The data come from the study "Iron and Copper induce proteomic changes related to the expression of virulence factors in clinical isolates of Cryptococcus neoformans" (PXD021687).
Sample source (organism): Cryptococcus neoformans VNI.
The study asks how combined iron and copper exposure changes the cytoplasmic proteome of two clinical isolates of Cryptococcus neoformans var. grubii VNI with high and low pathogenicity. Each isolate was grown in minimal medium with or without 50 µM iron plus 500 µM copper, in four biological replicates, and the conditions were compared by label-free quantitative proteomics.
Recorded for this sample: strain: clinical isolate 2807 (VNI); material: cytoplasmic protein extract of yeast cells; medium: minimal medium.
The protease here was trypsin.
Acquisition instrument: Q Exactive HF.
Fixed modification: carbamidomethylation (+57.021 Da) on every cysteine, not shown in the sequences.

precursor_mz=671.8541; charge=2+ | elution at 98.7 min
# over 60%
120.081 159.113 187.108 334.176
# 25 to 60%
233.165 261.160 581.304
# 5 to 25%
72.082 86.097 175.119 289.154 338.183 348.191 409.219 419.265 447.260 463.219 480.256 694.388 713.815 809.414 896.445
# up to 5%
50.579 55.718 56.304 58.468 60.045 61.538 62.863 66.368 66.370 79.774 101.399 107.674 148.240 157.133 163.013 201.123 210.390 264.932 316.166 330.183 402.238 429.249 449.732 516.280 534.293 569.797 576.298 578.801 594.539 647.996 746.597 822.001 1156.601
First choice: SVFLSDITAAYR [confident]
Modifications: none
Calculated mass: 1341.6929 Da
Precursor mass error: +0.6 ppm
Intensity explained: 91%
Bonds covered: 10 of 11
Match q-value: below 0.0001
Source protein: 6-phosphogluconate dehydrogenase, decarboxylating (CNAG_07561, J9VI11)
Protein's organism: Cryptococcus neoformans
Precursor neutral mass: 1341.694 Da
Stretches of unproven order: S1-V2
Identified fragments: {"b3": 334.176, "a2": 159.113, "F immonium": 120.081, "b2": 187.108, "int. FL-CO": 233.165, "int. FL": 261.160, "y5": 581.304, "y4": 480.256, "y8": 896.445, "L/I immonium": 86.097, "b4": 447.260, "y6": 694.388, "y3": 409.219, "y1": 175.119, "y7": 809.414, "int. FLS": 348.191, "y2": 338.183, "a4": 419.265, "int. FLSD": 463.219, "V immonium": 72.082, "b5-H2O": 516.280, "b4-H2O": 429.249, "b3-H2O": 316.166, "y10-H2O^2": 569.797, "y10^2": 578.801, "b5": 534.293, "int. LS": 201.123, "int. FLS-H2O": 330.183, "y10": 1156.601, "a1": 60.045}